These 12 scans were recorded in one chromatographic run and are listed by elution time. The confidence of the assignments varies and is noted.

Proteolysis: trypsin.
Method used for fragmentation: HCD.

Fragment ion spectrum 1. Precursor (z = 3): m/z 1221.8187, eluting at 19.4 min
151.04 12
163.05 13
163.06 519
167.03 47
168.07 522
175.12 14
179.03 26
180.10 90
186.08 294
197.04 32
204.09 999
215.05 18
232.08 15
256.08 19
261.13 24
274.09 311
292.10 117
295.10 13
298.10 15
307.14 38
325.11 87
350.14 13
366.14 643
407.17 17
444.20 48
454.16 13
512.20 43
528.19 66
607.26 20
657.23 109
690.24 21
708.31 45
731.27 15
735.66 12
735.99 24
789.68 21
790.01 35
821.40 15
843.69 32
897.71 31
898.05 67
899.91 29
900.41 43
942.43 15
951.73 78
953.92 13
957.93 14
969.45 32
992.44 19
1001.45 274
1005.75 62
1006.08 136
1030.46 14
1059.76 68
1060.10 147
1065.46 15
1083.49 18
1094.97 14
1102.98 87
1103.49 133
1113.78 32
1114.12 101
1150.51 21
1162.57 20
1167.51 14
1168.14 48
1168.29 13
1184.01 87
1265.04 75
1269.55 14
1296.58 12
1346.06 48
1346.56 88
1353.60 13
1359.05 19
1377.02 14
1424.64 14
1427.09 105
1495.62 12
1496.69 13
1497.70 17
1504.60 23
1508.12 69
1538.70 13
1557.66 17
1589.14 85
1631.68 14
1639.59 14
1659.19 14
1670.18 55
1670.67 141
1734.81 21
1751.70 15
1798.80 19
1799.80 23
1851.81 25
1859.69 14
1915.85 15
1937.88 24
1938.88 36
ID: LM(+15.99)STEASQNITYHC(+57.02)K plus an N-glycan near 1865 Da; its composition is open
Confidence: good
Other contenders: n/a
Annotated peaks: 168.07 = HexNAc-2H2O oxonium | 186.08 = HexNAc-H2O oxonium | 204.09 = HexNAc oxonium | 261.13 = b2 | 298.10 = internal HC(+57.02) | 307.14 = y2 | 366.14 = HexHexNAc oxonium | 444.20 = y3 | 528.19 = Hex2HexNAc oxonium | 607.26 = y4 | 708.31 = y5 | 735.66 = Y2^3+ | 735.99 = Y2^3+ iso1 | 789.68 = Y3^3+ | 790.01 = Y3^3+ iso1 | 821.40 = y6 | 843.69 = Y4^3+ | 897.71 = Y5^3+ | 898.05 = Y5^3+ iso1 | 899.91 = Y0^2+ | 900.41 = Y0^2+ iso1 | 1001.45 = Y1^2+ | 1102.98 = Y2^2+ | 1103.49 = Y2^2+ iso1 | 1184.01 = Y3^2+ | 1265.04 = Y4^2+ | 1346.06 = Y5^2+ | 1346.56 = Y5^2+ iso1 | 1538.70 = y13 | 1798.80 = Y0 | 1799.80 = Y0 iso1

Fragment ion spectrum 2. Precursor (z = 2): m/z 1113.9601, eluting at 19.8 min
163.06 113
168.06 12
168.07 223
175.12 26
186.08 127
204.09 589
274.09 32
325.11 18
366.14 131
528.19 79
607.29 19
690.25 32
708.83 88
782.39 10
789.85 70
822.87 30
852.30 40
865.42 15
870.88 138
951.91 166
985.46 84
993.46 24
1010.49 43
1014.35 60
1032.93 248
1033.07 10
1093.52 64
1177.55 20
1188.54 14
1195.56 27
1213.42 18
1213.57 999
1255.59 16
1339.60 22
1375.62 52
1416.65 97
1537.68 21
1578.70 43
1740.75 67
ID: LDGSTN(+1216.42)FTR
Confidence: good
Other contenders: n/a
Annotated peaks: 168.07 = HexNAc-2H2O oxonium | 175.12 = y1 | 186.08 = HexNAc-H2O oxonium | 204.09 = HexNAc oxonium | 366.14 = HexHexNAc oxonium | 528.19 = Hex2HexNAc oxonium | 607.29 = Y1^2+ | 708.83 = Y2^2+ | 782.39 = y7 | 789.85 = Y3^2+ | 870.88 = Y4^2+ | 951.91 = Y5^2+ | 1010.49 = Y0 | 1213.57 = Y1 | 1416.65 = Y2 | 1578.70 = Y3 | 1740.75 = Y4

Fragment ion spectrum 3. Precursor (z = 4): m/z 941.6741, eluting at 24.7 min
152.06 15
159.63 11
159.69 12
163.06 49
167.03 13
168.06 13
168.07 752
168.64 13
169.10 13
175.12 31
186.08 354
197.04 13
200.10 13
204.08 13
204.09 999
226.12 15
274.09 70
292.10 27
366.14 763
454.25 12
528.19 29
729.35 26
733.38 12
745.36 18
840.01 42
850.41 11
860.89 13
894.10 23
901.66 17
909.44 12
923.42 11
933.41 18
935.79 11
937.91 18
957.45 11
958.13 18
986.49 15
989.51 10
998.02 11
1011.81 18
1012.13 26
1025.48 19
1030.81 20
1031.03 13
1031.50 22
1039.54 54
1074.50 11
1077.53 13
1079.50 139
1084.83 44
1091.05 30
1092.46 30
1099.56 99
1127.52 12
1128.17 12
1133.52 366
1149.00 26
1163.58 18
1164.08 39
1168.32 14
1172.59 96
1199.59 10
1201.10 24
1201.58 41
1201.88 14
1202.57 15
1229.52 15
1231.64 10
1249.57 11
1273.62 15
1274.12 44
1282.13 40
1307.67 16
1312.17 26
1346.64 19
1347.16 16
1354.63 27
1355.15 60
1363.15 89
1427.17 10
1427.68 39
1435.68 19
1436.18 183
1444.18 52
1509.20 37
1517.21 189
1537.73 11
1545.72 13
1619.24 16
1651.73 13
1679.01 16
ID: no reliable match

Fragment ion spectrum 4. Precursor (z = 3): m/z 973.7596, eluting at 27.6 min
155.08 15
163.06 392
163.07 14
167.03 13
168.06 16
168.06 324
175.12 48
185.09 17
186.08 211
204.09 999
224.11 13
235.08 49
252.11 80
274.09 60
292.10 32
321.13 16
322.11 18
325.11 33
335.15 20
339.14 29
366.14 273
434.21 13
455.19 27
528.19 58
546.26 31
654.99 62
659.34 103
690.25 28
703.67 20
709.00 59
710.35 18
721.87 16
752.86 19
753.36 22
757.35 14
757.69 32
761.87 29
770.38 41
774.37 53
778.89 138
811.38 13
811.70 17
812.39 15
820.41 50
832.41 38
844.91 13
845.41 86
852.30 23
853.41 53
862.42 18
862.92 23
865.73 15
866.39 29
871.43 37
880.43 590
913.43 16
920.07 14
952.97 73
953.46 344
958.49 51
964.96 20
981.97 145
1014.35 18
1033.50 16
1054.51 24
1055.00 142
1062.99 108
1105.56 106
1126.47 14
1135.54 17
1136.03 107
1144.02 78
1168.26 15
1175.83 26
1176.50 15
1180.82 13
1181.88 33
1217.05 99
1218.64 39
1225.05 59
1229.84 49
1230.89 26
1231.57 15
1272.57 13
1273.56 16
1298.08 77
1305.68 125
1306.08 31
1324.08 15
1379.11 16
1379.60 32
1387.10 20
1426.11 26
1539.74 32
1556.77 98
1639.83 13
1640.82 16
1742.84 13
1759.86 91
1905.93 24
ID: NHSIFLADINQER carrying about 1362 Da of N-glycan of unsettled composition
Confidence: good
Other contenders: n/a
Annotated peaks: 168.06 = HexNAc-2H2O oxonium | 175.12 = y1 | 186.08 = HexNAc-H2O oxonium | 204.09 = HexNAc oxonium | 224.11 = a2 | 235.08 = b2-NH3 | 252.11 = b2 | 321.13 = b3-H2O | 322.11 = b3-NH3 | 339.14 = b3 | 366.14 = HexHexNAc oxonium | 434.21 = b4-H2O | 528.19 = Hex2HexNAc oxonium | 546.26 = y4 | 654.99 = Y2^3+ | 659.34 = y5 | 703.67 = Y2+Fuc^3+ | 709.00 = Y3^3+ | 721.87 = y12^2+ | 774.37 = y6 | 778.89 = Y0^2+ | 845.41 = y7 | 880.43 = b8-H2O | 953.46 = Y1+Fuc^2+ | 958.49 = y8 | 981.97 = Y2^2+ | 1055.00 = Y2+Fuc^2+ | 1062.99 = Y3^2+ | 1105.56 = y9 | 1144.02 = Y4^2+ | 1218.64 = y10 | 1225.05 = Y5^2+ | 1305.68 = y11 | 1556.77 = Y0 | 1759.86 = Y1 | 1905.93 = Y1+Fuc

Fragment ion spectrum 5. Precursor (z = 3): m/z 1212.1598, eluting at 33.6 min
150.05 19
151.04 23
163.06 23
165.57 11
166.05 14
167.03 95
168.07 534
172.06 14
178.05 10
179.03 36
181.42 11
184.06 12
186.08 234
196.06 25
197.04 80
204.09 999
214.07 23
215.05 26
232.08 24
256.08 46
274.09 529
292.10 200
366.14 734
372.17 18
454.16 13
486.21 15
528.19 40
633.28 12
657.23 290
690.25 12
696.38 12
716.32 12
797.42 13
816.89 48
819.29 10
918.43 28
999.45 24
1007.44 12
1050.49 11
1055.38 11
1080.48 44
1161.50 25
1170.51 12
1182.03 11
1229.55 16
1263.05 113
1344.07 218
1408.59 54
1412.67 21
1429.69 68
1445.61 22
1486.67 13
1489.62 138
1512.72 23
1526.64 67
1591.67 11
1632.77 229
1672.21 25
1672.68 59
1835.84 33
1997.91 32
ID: SFHN(+2204.77)FTLC(+57.02)YIK
Confidence: good
Other contenders: n/a
Annotated peaks: 168.07 = HexNAc-2H2O oxonium | 186.08 = HexNAc-H2O oxonium | 204.09 = HexNAc oxonium | 274.09 = NeuAc-H2O oxonium | 292.10 = NeuAc oxonium | 366.14 = HexHexNAc oxonium | 372.17 = b3 | 486.21 = b4 | 528.19 = Hex2HexNAc oxonium | 633.28 = b5 | 657.23 = HexHexNAcNeuAc oxonium | 696.38 = y5 | 716.32 = b6-H2O | 797.42 = y6 | 816.89 = Y1^2+ | 918.43 = Y2^2+ | 999.45 = Y3^2+ | 1007.44 = b8 | 1080.48 = Y4^2+ | 1161.50 = Y5^2+ | 1170.51 = b9 | 1429.69 = Y0 | 1632.77 = Y1 | 1835.84 = Y2 | 1997.91 = Y3

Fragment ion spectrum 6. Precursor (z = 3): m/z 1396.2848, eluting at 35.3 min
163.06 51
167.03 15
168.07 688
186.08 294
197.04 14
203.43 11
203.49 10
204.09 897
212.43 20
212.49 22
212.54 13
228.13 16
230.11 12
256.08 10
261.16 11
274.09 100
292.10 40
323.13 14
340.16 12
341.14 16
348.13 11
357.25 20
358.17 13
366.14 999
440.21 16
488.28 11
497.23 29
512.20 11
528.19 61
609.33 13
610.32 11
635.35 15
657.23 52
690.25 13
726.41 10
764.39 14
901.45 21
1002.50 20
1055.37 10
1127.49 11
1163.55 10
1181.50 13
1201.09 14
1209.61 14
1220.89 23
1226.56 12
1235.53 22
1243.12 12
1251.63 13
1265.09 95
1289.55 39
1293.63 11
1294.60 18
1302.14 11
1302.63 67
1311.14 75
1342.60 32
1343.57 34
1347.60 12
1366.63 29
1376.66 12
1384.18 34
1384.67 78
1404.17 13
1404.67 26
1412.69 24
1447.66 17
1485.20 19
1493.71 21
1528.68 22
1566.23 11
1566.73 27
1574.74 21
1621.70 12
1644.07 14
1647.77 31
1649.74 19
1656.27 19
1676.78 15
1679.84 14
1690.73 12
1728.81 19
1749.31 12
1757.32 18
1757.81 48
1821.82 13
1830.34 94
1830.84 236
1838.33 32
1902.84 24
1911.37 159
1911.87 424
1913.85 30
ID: QTQVGIVQYGENVTHEFNLNK plus an N-glycan near 1769 Da; its composition is open
Confidence: good
Other contenders: n/a
Annotated peaks: 168.07 = HexNAc-2H2O oxonium | 186.08 = HexNAc-H2O oxonium | 204.09 = HexNAc oxonium | 228.13 = internal QV | 230.11 = b2 | 261.16 = y2 | 340.16 = b3-H2O | 341.14 = b3-NH3 | 358.17 = b3 | 366.14 = HexHexNAc oxonium | 440.21 = b4-NH3 | 488.28 = y4 | 497.23 = b5-NH3 | 512.20 = HexHexNAcFuc oxonium | 528.19 = Hex2HexNAc oxonium | 609.33 = b6-H2O | 610.32 = b6-NH3 | 635.35 = y5 | 726.41 = b7 | 764.39 = y6 | 901.45 = y7 | 1002.50 = y8 | 1209.61 = Y0^2+ | 1311.14 = Y1^2+ | 1384.18 = Y1+Fuc^2+ | 1384.67 = Y1+Fuc^2+ iso1 | 1412.69 = Y2^2+ | 1493.71 = Y3^2+ | 1574.74 = Y4^2+

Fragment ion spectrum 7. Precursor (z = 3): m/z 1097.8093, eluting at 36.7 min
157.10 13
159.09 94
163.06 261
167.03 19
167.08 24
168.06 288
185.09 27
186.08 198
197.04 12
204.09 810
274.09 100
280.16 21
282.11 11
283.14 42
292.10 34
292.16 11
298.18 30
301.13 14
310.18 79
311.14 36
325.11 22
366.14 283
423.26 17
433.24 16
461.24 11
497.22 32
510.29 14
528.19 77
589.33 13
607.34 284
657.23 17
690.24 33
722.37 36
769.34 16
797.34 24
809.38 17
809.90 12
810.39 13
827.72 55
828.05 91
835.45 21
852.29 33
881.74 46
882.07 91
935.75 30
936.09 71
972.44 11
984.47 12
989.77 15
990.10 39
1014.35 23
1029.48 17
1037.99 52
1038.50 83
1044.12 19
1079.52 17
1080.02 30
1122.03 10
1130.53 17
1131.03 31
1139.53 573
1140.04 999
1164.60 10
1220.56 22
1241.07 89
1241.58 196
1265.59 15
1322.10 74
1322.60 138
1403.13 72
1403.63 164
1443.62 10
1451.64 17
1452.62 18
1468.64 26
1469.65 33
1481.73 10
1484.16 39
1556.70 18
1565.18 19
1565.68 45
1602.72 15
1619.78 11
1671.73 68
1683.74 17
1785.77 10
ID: YFWYHNDTLLDPSLYK plus an N-glycan near 1216 Da; its composition is open
Confidence: good
Other contenders: n/a
Annotated peaks: 157.10 = internal PS-CO | 159.09 = imm. W | 167.08 = internal PS-H2O | 168.06 = HexNAc-2H2O oxonium | 185.09 = internal PS | 186.08 = HexNAc-H2O oxonium | 204.09 = HexNAc oxonium | 280.16 = internal PSL-H2O | 283.14 = a2 | 292.16 = y2-H2O | 298.18 = internal PSL | 301.13 = internal YH | 310.18 = y2 | 311.14 = b2 | 366.14 = HexHexNAc oxonium | 423.26 = y3 | 461.24 = internal PSLY | 497.22 = b3 | 510.29 = y4 | 528.19 = Hex2HexNAc oxonium | 589.33 = y5-H2O | 607.34 = y5 | 722.37 = y6 | 769.34 = a5 | 797.34 = b5 | 827.72 = Y2^3+ | 828.05 = Y2^3+ iso1 | 835.45 = y7 | 881.74 = Y3^3+ | 882.07 = Y3^3+ iso1 | 935.75 = Y4^3+ | 936.09 = Y4^3+ iso1 | 989.77 = Y5^3+ | 990.10 = Y5^3+ iso1 | 1037.99 = Y0^2+ | 1038.50 = Y0^2+ iso1 | 1139.53 = Y1^2+ | 1140.04 = Y1^2+ iso1 | 1164.60 = y10 | 1241.07 = Y2^2+ | 1241.58 = Y2^2+ iso1 | 1322.10 = Y3^2+ | 1322.60 = Y3^2+ iso1 | 1403.13 = Y4^2+ | 1403.63 = Y4^2+ iso1 | 1468.64 = b11 | 1469.65 = b11 iso1 | 1484.16 = Y5^2+

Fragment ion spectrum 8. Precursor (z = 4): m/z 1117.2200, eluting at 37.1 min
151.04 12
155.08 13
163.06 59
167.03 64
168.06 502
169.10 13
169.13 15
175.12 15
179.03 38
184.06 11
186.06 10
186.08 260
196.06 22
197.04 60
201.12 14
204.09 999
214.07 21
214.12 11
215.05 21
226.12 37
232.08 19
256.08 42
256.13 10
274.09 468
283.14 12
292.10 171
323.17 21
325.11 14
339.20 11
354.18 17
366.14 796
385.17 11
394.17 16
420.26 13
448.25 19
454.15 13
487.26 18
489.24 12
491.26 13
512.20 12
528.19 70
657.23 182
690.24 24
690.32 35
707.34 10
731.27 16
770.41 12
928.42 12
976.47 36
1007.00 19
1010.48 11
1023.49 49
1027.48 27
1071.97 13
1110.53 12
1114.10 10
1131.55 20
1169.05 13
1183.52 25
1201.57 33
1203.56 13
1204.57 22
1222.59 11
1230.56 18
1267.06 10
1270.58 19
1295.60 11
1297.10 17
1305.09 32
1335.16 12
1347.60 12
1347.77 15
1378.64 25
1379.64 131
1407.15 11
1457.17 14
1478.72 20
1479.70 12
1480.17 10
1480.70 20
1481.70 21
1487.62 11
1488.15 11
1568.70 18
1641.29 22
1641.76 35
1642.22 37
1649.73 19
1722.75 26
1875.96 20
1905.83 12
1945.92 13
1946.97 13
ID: N(+2059.73)VSC(+57.02)PQLEVPVC(+57.02)PSGFQLSC(+57.02)K
Confidence: good
Other contenders: n/a
Annotated peaks: 168.06 = HexNAc-2H2O oxonium | 186.08 = HexNAc-H2O oxonium | 201.12 = internal LS | 204.09 = HexNAc oxonium | 214.12 = b2 | 226.12 = internal PQ | 274.09 = NeuAc-H2O oxonium | 283.14 = b3-H2O | 292.10 = NeuAc oxonium | 339.20 = internal PQL | 366.14 = HexHexNAc oxonium | 394.17 = y3 | 489.24 = y4-H2O | 512.20 = HexHexNAcFuc oxonium | 528.19 = Hex2HexNAc oxonium | 657.23 = HexHexNAcNeuAc oxonium | 690.32 = y12^2+ | 928.42 = b8 | 1023.49 = y9 | 1027.48 = b9 | 1183.52 = y10 | 1203.56 = Y0^2+ | 1305.09 = Y1^2+ | 1379.64 = y12 | 1478.72 = y13 | 1480.70 = b13 | 1481.70 = b13 iso1 | 1568.70 = Y4^2+ | 1649.73 = Y5^2+ | 1945.92 = y17

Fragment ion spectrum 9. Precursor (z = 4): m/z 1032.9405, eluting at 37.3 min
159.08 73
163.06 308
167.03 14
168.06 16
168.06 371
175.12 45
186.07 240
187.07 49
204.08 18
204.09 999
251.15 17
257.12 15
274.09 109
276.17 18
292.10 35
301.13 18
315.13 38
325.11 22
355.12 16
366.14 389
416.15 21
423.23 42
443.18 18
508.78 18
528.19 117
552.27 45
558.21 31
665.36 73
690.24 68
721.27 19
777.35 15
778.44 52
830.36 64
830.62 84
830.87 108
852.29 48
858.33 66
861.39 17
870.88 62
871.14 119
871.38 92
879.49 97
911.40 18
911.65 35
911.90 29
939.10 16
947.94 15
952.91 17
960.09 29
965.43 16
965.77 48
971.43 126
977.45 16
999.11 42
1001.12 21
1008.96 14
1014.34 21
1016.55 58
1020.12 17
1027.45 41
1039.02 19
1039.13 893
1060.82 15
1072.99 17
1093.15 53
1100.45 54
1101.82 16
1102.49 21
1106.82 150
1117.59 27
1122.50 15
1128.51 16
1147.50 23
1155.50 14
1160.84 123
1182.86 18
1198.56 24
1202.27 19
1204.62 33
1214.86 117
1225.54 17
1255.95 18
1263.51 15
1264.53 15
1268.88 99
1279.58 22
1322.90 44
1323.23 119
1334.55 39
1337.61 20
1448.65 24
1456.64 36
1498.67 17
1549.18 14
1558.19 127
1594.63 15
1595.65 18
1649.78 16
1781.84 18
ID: DAQQDYHLEYAMENSTHTIIEFTR with an N-glycan of about 1216 Da, composition not settled
Confidence: good
Other contenders: n/a
Annotated peaks: 159.08 = a2 | 168.06 = HexNAc-2H2O oxonium | 175.12 = y1 | 186.07 = HexNAc-H2O oxonium | 187.07 = b2 | 204.09 = HexNAc oxonium | 251.15 = internal HL | 257.12 = internal QQ | 276.17 = y2 | 301.13 = internal YH | 315.13 = b3 | 366.14 = HexHexNAc oxonium | 416.15 = internal DYH | 423.23 = y3 | 443.18 = b4 | 508.78 = y8^2+ | 528.19 = Hex2HexNAc oxonium | 552.27 = y4 | 558.21 = b5 | 665.36 = y5 | 721.27 = b6 | 778.44 = y6 | 830.36 = Y2^4+ | 830.62 = Y2^4+ iso1 | 830.87 = Y2^4+ iso2 | 858.33 = b7 | 870.88 = Y3^4+ | 871.14 = Y3^4+ iso1 | 871.38 = Y3^4+ iso2 | 879.49 = y7 | 911.40 = Y4^4+ | 911.65 = Y4^4+ iso1 | 911.90 = Y4^4+ iso2 | 1016.55 = y8 | 1039.13 = Y1^3+ | 1100.45 = b9 | 1106.82 = Y2^3+ | 1117.59 = y9 | 1160.84 = Y3^3+ | 1204.62 = y10 | 1214.86 = Y4^3+ | 1263.51 = b10 | 1268.88 = Y5^3+ | 1334.55 = b11 | 1456.64 = Y0^2+ | 1558.19 = Y1^2+ | 1594.63 = b13 | 1649.78 = y14

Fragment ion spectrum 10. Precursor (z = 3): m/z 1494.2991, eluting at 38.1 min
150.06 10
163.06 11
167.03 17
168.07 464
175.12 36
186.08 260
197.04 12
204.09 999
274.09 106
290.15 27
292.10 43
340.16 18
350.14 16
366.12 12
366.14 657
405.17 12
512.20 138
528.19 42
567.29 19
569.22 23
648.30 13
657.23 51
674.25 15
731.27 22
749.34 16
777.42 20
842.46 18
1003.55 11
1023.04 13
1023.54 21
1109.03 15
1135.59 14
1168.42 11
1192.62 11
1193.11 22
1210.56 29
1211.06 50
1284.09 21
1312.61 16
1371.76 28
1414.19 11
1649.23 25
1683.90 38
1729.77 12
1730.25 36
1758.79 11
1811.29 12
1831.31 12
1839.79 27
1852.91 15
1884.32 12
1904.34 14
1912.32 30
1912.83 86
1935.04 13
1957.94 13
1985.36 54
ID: SLGSGGSVSQLFSN(+2262.81)FTGSVDDR at M+1
Confidence: good
Other contenders: n/a
Annotated peaks: 168.07 = HexNAc-2H2O oxonium | 175.12 = y1 | 186.08 = HexNAc-H2O oxonium | 204.09 = HexNAc oxonium | 274.09 = NeuAc-H2O oxonium | 290.15 = y2 | 292.10 = NeuAc oxonium | 366.14 = HexHexNAc oxonium | 405.17 = y3 | 512.20 = HexHexNAcFuc oxonium | 528.19 = Hex2HexNAc oxonium | 648.30 = y6 | 657.23 = HexHexNAcNeuAc oxonium | 749.34 = y7 | 1109.03 = Y0^2+ | 1210.56 = Y1^2+ | 1211.06 = Y1^2+ iso1

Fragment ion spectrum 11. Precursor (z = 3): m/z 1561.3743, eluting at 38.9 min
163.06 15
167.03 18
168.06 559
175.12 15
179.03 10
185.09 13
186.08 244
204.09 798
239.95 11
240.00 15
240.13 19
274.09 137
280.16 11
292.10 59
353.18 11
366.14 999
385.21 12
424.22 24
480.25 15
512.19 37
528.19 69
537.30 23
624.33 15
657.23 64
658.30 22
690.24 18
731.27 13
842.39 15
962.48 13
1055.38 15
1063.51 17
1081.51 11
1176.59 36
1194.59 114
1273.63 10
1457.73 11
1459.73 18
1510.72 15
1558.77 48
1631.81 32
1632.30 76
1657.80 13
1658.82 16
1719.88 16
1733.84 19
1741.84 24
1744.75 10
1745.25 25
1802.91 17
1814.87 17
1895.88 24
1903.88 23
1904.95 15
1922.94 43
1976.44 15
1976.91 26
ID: no confident match

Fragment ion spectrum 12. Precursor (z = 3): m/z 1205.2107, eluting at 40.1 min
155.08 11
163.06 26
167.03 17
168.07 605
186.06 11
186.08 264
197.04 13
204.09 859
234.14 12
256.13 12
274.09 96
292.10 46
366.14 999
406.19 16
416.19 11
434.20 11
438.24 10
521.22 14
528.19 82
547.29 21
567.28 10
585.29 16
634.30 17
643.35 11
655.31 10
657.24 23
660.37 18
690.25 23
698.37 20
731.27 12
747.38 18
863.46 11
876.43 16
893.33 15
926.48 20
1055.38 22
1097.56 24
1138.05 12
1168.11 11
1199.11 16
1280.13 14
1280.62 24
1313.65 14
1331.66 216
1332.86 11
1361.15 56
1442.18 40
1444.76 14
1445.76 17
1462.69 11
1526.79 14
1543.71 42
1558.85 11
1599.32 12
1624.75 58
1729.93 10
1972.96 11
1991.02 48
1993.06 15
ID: NFTALIPGTTVEILDGDSK, glycosylated (about 1623 Da of glycan, composition uncertain)
Confidence: good
Other contenders: n/a
Annotated peaks: 155.08 = internal PG | 168.07 = HexNAc-2H2O oxonium | 186.08 = HexNAc-H2O oxonium | 204.09 = HexNAc oxonium | 234.14 = y2 | 256.13 = internal PGT | 366.14 = HexHexNAc oxonium | 406.19 = y4 | 416.19 = b4-H2O | 434.20 = b4 | 521.22 = y5 | 528.19 = Hex2HexNAc oxonium | 547.29 = b5 | 585.29 = internal PGTTVE | 634.30 = y6 | 643.35 = b6-NH3 | 660.37 = b6 | 747.38 = y7 | 876.43 = y8 | 1097.56 = Y1^2+ | 1199.11 = Y2^2+ | 1280.13 = Y3^2+ | 1313.65 = y13-H2O | 1331.66 = y13 | 1361.15 = Y4^2+ | 1442.18 = Y5^2+ | 1444.76 = y14 | 1445.76 = y14 iso1 | 1729.93 = y17 | 1991.02 = Y0